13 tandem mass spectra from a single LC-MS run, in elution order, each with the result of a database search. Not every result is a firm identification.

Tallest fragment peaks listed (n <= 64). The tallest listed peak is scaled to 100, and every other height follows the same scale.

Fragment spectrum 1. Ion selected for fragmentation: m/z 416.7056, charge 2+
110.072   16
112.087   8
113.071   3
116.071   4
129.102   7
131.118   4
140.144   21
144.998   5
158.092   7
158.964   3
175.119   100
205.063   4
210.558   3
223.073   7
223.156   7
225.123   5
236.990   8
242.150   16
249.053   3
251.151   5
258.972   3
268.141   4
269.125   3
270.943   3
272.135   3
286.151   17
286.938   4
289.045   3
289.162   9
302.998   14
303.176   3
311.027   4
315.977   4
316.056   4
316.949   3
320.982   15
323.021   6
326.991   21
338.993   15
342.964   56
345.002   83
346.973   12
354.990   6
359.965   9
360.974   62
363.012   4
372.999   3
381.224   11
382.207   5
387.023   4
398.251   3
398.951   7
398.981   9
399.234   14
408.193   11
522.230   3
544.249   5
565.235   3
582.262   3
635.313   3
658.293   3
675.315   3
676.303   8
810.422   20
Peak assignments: {"175.119": "y1 +R", "289.162": "y2 +N", "582.262": "y5 +AAE(na)", "251.151": "b2 +HL", "544.249": "b5 +AAE(na)", "658.293": "b6 +N", "158.092": "y1-NH3", "272.135": "y2-NH3", "565.235": "y5-NH3", "223.156": "a2", "408.193": "p-NH3^2+", "110.072": "Imm-H", "112.087": "Imm-R-NH3"}
Top hit: HLAAENR and a sodium ion in place of a proton (+21.982 Da), position not fixed by the fragments
Estimated probability: 85%
Alternative assignments: none found
Source protein: Myosin-9 (Myh9, Q8VDD5)

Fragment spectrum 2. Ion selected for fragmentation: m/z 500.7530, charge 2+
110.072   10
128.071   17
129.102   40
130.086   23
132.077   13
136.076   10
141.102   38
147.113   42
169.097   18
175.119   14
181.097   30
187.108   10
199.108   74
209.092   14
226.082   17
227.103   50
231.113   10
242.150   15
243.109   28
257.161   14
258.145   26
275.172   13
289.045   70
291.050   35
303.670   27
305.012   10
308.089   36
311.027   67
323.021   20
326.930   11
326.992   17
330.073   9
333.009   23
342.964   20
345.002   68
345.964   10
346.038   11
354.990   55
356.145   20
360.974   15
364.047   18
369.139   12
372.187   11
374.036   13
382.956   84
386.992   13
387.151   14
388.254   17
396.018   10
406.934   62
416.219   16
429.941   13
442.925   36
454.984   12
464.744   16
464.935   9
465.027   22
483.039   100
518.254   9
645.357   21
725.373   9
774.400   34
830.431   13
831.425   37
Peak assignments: {"147.113": "y1 +K", "275.172": "y2 +Q", "388.254": "y3 +L", "645.357": "y5 +EQ", "774.400": "y6 +E", "227.103": "b2 +(+26)-EA", "356.145": "b3 +E", "129.102": "y1-H2O", "130.086": "y1-NH3", "257.161": "y2-H2O", "258.145": "y2-NH3", "209.092": "b2-H2O", "128.071": "a1", "199.108": "a2", "369.139": "int EEQ-H2O", "387.151": "int EEQ"}
Top hit: (+26)-EAEEQLQK
Estimated probability: 80%
Alternative assignments: none found

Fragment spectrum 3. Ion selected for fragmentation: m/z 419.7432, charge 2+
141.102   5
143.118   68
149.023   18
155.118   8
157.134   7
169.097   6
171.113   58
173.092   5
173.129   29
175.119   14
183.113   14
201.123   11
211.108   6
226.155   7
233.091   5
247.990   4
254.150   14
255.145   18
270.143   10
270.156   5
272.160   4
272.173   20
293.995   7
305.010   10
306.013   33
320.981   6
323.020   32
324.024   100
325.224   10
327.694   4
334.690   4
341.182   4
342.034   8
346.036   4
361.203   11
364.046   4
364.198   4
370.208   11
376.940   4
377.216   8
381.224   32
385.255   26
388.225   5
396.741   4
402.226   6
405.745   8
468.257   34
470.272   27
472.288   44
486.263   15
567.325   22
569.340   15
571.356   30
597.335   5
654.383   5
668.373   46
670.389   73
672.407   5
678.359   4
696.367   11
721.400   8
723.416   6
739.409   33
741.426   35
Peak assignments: {"385.255": "y3 +PVR(me)", "472.288": "y4 +S", "569.340": "y5 +P", "670.389": "y6 +T", "169.097": "b2 +AP", "270.143": "b3 +T", "141.102": "a2"}
Top hit: APTPSPVR(me)
Estimated probability: 40%
Alternative assignments: none found

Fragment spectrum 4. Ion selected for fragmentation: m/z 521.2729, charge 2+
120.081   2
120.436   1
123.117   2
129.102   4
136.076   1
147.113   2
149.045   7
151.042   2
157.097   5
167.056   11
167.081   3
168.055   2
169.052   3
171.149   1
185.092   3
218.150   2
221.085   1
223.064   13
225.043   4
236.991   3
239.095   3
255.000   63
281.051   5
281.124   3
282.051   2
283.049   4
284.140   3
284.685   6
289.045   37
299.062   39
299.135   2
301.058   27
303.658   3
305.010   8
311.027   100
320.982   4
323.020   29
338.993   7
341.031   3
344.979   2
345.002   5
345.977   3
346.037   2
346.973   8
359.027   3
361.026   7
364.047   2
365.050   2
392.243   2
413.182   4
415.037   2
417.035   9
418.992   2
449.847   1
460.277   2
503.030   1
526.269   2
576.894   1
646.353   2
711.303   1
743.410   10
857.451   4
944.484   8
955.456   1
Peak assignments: {"147.113": "y1 +K", "218.150": "y2 +A", "460.277": "y4 +EL", "646.353": "y5 +W", "743.410": "y6 +P", "857.451": "y7 +N", "944.484": "y8 +S", "185.092": "b2 +PS", "299.135": "b3 +N", "711.303": "b6 +PWE", "129.102": "y1-H2O", "167.081": "b2-H2O", "281.124": "b3-H2O", "157.097": "a2"}
Top hit: PSNPWELAK
Estimated probability: 90%
Alternative assignments: none found
Chemical formula: C48H72N12O14; Theoretical neutral mass: 1040.5291 Da; Error: +2.1 ppm; Source protein: 85/88 kDa calcium-independent phospholipase A2 (Pla2g6, P97819)

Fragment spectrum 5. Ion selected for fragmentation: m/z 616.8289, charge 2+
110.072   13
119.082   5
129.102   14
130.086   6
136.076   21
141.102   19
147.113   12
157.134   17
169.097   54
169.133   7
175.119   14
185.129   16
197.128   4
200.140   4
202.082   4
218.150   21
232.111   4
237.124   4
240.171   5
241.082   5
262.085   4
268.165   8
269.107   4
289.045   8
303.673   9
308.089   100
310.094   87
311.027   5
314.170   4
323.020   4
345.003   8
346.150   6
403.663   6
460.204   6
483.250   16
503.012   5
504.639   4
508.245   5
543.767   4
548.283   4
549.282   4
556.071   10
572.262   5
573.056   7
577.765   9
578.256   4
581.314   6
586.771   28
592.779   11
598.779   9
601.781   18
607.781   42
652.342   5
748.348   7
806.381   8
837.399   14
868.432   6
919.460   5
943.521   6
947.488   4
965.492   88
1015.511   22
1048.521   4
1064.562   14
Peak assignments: {"147.113": "y1 +K", "218.150": "y2 +A", "868.432": "y8", "965.492": "y9 +P", "483.250": "y9^2+", "1064.562": "y10 +V", "581.314": "y11^2+ +P", "169.097": "b2 +AP", "268.165": "b3 +V", "1015.511": "b10", "129.102": "y1-H2O", "130.086": "y1-NH3", "200.140": "y2-H2O", "947.488": "y9-H2O", "141.102": "a2", "240.171": "a3"}
Top hit: APVPASELLDAK with a sodium ion in place of a proton (+21.982 Da) (unlocalised)
Estimated probability: 90%
Alternative assignments: none found
Source protein: Plectin (Plec, Q9QXS1)

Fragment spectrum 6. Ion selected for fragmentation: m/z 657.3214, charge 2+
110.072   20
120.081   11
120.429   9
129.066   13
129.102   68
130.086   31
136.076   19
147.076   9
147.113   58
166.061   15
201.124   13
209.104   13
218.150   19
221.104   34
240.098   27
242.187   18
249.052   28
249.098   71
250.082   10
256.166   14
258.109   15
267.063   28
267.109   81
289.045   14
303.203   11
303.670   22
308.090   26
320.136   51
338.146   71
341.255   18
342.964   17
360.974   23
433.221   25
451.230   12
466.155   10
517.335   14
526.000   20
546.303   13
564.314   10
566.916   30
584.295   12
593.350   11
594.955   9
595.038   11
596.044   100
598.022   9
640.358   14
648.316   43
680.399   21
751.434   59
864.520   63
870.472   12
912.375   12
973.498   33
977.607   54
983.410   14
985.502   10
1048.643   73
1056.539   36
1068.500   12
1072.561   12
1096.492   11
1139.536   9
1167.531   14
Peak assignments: {"147.113": "y1 +K", "218.150": "y2 +A", "985.502": "y9", "1056.539": "y10 +A", "258.109": "b2 +EQ", "466.155": "b4 +AD(na)", "912.375": "b8", "983.410": "b9 +A", "1096.492": "b10 +L", "1167.531": "b11 +A", "129.102": "y1-H2O", "130.086": "y1-NH3", "201.124": "y2-NH3", "240.098": "b2-H2O", "1068.500": "a10", "1139.536": "a11", "648.316": "p-H2O^2+", "256.166": "int ALA", "120.081": "Imm-F"}
Top hit: EQADFAVEALAK and a sodium ion in place of a proton (+21.982 Da), position not fixed by the fragments
Estimated probability: 90%
Alternative assignments: none found
Source protein: Myosin-10 (Myh10, Q61879)

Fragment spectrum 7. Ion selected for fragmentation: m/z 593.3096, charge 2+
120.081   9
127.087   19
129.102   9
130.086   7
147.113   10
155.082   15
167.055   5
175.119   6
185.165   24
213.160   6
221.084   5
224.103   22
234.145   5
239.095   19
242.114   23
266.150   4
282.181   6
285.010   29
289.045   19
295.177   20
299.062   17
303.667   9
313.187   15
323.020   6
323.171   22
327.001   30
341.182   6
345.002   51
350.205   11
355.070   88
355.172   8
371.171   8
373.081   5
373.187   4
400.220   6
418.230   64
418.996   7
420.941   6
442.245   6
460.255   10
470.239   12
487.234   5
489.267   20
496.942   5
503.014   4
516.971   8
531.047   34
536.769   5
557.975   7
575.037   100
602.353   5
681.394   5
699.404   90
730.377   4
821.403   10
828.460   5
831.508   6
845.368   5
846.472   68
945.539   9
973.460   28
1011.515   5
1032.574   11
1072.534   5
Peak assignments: {"147.113": "y1 +K", "234.145": "y2 +S", "418.230": "y4 +PS", "489.267": "y5 +A", "313.187": "b3 +KPS", "400.220": "b4 +S", "129.102": "y1-H2O", "130.086": "y1-NH3", "295.177": "b3-H2O"}
Top hit: KPSSAEPAPSSK
Estimated probability: 70%
Alternative assignments: none found

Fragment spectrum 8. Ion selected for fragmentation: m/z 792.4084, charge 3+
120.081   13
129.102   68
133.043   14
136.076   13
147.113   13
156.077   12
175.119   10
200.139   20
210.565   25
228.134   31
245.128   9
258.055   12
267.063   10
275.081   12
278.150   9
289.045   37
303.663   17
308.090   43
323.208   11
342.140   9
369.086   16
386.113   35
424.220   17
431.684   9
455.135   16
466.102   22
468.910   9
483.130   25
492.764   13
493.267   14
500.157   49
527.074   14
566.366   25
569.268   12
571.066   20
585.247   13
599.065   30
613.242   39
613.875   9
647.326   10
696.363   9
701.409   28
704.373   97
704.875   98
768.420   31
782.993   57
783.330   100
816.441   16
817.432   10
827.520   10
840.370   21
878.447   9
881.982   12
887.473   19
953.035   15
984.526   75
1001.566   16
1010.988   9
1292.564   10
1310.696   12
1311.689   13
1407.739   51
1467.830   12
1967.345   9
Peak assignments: {"175.119": "y1 +R", "701.409": "y5", "816.441": "y6 +D", "887.473": "y7 +A", "984.526": "y8 +P", "492.764": "y8^2+", "1310.696": "y11 +PTQ", "1407.739": "y12 +P", "704.373": "y12^2+", "768.420": "y13^2+ +K", "881.982": "y15^2+ +NL", "275.081": "b2 +C(cam)N", "386.113": "b3 +Q(-nh3)", "500.157": "b4 +N", "613.242": "b5 +I", "840.370": "b7 +NL", "258.055": "b2-NH3", "369.086": "b3-NH3", "483.130": "b4-NH3", "133.043": "a1", "585.247": "a5", "323.208": "int KPP", "424.220": "int PPTQ", "493.267": "y8^2+ isotope", "704.875": "y12^2+ isotope", "1311.689": "y11 isotope"}
Top hit: C(cam)NQ(-nh3)NINLKPPTQPADQLVWR
Estimated probability: 35%
Alternative assignments: none found

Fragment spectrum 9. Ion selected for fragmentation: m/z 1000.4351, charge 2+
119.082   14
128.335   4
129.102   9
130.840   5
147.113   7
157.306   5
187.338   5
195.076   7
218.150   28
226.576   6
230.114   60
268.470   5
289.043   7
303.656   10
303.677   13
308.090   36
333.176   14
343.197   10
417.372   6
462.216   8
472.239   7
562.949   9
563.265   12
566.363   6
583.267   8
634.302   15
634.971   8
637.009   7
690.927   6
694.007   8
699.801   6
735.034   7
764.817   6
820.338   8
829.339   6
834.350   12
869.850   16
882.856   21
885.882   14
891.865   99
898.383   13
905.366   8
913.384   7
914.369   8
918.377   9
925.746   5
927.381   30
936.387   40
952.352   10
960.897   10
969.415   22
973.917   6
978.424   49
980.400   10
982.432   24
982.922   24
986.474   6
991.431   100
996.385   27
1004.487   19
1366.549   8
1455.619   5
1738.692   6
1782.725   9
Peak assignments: {"147.113": "y1 +K", "218.150": "y2 +A", "333.176": "y3 +D", "462.216": "y4 +E", "563.265": "y5 +T", "634.302": "y6 +A", "1004.487": "y9 +ELQ", "764.817": "y13^2+", "829.339": "y14^2+ +E", "885.882": "y15^2+ +L", "230.114": "b2 +TQ", "343.197": "b3 +L", "472.239": "b4 +E", "996.385": "b8", "1782.725": "b15", "129.102": "y1-H2O", "986.474": "y9-H2O", "820.338": "y14-H2O^2+", "991.431": "p-H2O^2+"}
Top hit: TQLEELEDELQATEDAK, carrying a calcium ion in place of two protons (+37.947 Da) at an undetermined site
Estimated probability: 90%
Alternative assignments: none found

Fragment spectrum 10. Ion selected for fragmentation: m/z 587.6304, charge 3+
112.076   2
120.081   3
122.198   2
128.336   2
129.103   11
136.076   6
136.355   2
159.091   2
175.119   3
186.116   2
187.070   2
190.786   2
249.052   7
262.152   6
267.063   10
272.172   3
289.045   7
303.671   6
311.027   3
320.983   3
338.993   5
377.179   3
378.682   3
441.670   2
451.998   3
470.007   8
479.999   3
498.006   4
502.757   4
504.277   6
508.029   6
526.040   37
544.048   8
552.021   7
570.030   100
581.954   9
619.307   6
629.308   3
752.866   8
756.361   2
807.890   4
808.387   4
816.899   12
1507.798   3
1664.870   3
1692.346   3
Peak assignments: {"175.119": "y1 +R", "262.152": "y2 +S", "504.277": "y4 +LE", "619.307": "y5 +D", "756.361": "y6 +H", "378.682": "y6^2+", "752.866": "y12^2+", "816.899": "y13^2+ +Q", "629.308": "b10^2+", "807.890": "y13-H2O^2+", "808.387": "y13-NH3^2+", "581.954": "p-NH3^3+"}
Top hit: KQELEEILHDLESR plus a sodium ion in place of a proton (+21.982 Da), site not determined
Estimated probability: 90%
Alternative assignments: none found
Source protein: Myosin-10 (Myh10, Q61879)

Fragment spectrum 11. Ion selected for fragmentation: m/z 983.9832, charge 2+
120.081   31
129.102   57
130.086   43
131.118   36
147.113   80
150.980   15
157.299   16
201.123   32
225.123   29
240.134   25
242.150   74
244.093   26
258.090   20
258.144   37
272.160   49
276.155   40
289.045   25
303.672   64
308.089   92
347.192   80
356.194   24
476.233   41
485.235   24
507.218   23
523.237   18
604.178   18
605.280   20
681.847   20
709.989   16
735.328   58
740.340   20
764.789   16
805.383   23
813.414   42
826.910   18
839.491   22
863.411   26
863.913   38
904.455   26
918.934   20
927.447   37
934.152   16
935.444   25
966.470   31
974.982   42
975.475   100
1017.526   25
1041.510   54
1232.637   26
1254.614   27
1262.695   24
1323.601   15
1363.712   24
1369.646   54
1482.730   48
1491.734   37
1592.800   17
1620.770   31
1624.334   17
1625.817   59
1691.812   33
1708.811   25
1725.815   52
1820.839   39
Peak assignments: {"147.113": "y1 +K", "276.155": "y2 +E", "347.192": "y3 +A", "476.233": "y4 +E", "740.340": "y6 +LE(na)", "1041.510": "y9 +STL", "1254.614": "y11 +NV", "1369.646": "y12 +D", "1482.730": "y13 +L", "1725.815": "y15 +NE", "863.411": "y15^2+", "927.447": "y16^2+ +Q", "242.150": "b2 +LQ", "356.194": "b3 +N", "485.235": "b4 +E", "1491.734": "b13", "1620.770": "b14 +E", "1691.812": "b15 +A", "1820.839": "b16 +E", "129.102": "y1-H2O", "130.086": "y1-NH3", "258.144": "y2-H2O", "918.934": "y16-NH3^2+", "225.123": "b2-NH3", "974.982": "p-H2O^2+", "975.475": "p-NH3^2+", "244.093": "int NE", "863.913": "y15^2+ isotope"}
Top hit: LQNELDNVSTLLEEAEK with a sodium ion in place of a proton (+21.982 Da) (unlocalised)
Estimated probability: 90%
Alternative assignments: none found
Source protein: Myosin-10 (Myh10, Q61879)

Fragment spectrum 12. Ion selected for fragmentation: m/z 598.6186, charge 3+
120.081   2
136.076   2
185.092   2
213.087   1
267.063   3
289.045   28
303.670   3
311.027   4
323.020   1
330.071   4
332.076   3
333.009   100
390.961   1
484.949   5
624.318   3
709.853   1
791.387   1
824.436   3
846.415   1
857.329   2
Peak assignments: {"624.318": "y5", "824.436": "y7 +SL", "709.853": "y12^2+", "791.387": "y13^2+ +Y", "213.087": "b2 +DP", "857.329": "b7", "185.092": "a2", "120.081": "Imm-F", "136.076": "Imm-Y"}
Top hit: DPYTEQTISLFQAMK with a sodium ion in place of a proton (+21.982 Da) (unlocalised)
Estimated probability: 40%
Alternative assignments: none found

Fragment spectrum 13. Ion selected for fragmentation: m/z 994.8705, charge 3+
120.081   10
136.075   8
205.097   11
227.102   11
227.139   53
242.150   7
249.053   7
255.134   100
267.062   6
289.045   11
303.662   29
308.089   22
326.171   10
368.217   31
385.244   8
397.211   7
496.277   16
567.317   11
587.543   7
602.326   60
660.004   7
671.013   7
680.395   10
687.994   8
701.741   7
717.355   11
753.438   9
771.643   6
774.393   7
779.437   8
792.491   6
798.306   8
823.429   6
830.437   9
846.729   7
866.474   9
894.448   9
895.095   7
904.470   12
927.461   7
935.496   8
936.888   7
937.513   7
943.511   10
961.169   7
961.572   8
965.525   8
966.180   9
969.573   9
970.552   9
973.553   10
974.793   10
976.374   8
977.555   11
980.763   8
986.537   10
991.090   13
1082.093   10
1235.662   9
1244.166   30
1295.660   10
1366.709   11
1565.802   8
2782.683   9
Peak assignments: {"602.326": "y6", "717.355": "y7 +D", "830.437": "y8 +I", "1295.660": "y13", "1366.709": "y14 +A", "1565.802": "y16 +AQ", "904.470": "y18^2+ +LE", "1244.166": "y25^2+", "255.134": "b2 +(+26)-DL", "368.217": "b3 +L", "496.277": "b4 +Q", "774.393": "y16-H2O^2+", "227.139": "a2", "227.102": "int PE", "242.150": "int LQ", "326.171": "int PEV", "397.211": "int PEVA", "567.317": "int PEVAVA"}
Top hit: (+26)-DLLQPEVAVALLEAQAGTGHIIDPATSAR
Estimated probability: 35%
Alternative assignments: none found

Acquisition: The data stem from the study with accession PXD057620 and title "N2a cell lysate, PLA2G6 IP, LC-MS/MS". The sample comes from Mus musculus. The study asks how the Parkinson's disease gene PLA2G6 maintains ER-mitochondria contacts. To find its binding partners, PLA2G6 was immunoprecipitated from mouse N2a neuroblastoma cell lysates, with an IgG pull-down as negative control, and the bound proteins were identified by LC-MS/MS. N2a lysate (1% NP-40) immunoprecipitated with anti-PLA2G6 or IgG on protein G beads; in-gel trypsin digestion; EASY nLC-1200 with 60 min gradient; Q Exactive HF-X, DDA top-20 HCD; Proteome Discoverer search. Recorded for this sample: strain: N2a; material: cell lysate; treatment: PLA2G6 antibody pull-down; medium: DMEM with 10% fetal bovine serum; extract: co-immunoprecipitation, in-gel trypsin digest. Enzyme used for proteolysis: trypsin. Spectra were acquired by HCD fragmentation.